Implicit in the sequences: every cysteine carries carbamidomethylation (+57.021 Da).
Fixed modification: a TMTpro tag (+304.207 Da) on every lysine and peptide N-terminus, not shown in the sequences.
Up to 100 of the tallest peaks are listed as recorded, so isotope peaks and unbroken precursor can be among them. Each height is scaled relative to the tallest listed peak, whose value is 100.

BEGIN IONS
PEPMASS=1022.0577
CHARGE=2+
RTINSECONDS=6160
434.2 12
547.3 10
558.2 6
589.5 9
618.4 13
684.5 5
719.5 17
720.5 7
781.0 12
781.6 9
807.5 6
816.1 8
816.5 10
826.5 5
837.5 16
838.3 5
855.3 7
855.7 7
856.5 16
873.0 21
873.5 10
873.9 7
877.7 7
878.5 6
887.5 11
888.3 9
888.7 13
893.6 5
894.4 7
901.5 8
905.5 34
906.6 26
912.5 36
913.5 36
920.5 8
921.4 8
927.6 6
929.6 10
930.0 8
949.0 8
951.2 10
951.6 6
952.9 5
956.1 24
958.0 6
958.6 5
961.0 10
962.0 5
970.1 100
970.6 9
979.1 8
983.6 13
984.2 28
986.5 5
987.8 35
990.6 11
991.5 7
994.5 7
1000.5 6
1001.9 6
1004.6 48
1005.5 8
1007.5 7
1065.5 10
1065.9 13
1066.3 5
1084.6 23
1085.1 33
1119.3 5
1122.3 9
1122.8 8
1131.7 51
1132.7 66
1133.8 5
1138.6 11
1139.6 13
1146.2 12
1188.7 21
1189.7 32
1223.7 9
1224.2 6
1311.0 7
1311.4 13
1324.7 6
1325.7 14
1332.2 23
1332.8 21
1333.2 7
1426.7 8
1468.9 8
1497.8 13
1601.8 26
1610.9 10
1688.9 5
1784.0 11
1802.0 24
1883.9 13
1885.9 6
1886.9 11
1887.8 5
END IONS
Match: EIATWILGPSLDSLHS
Certainty: 0.99
Lower-ranked matches: none close
PTMs: only the fixed ones
Molecular formula: C87[13C]7H148N20[15N]2O28
Mass error: -0.0 ppm
Intensity explained: 20%
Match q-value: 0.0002
Order taken from the database: P9-L11, D12-S16
Interpreted peaks: 434.2 b1 | 547.3 b2 | 558.2 y5 | 618.4 b3 | 719.5 b4 | 720.5 b4 isotope | 855.3 y8 | 887.5 b5-H2O | 894.4 y9-H2O | 905.5 b5 | 912.5 y9 | 990.6 a6 | 1000.5 b6-H2O | 1007.5 y10-H2O | 1131.7 b7 | 1138.6 y11 | 1188.7 b8 | 1324.7 y12 | 1468.9 b11-NH3

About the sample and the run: The specimen is from Streptomyces formicae. Experimental condition: material: whole-cell biomass; medium: SFM agar; time: 5 days growth. Cleaved with trypsin. How were the spectra acquired? On Orbitrap Eclipse, using CID. Fragment masses are of low resolution, good to about 0.5 m/z.